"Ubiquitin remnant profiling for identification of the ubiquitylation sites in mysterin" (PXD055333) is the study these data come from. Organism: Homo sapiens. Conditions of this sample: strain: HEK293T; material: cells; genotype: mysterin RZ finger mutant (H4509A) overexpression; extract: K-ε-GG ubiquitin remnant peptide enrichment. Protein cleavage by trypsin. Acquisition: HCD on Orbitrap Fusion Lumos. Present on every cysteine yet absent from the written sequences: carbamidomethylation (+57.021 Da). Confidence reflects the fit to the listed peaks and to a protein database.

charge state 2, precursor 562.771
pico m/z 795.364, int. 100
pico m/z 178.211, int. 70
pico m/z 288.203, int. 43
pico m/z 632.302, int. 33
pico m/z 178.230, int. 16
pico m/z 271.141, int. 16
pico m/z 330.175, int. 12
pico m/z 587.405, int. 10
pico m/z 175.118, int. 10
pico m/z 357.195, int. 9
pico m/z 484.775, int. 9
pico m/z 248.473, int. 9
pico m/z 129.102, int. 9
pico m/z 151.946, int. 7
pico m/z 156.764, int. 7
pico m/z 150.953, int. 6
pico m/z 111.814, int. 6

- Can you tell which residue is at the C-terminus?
  Arginine, i.e. R.

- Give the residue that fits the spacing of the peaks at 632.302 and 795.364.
  The residue mass of tyrosine (Y) is 163.063, which matches the gap of 163.062.

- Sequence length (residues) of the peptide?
  Its length is 8 residues.

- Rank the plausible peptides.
  SK[GG]YNDDIR
Estimated confidence: 0.99
Not ruled out: none

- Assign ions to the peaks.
  - 795.36: y6
- 288.20: y2
- 632.30: y5
- 330.18: b2
- 175.12: y1

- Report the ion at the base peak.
  The ion observed at m/z 795.364 is y6. It represents the last 6 residues (YNDDIR), charge 1+.

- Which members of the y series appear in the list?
  y1, y2, y5 and y6.

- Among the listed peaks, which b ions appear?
  b2.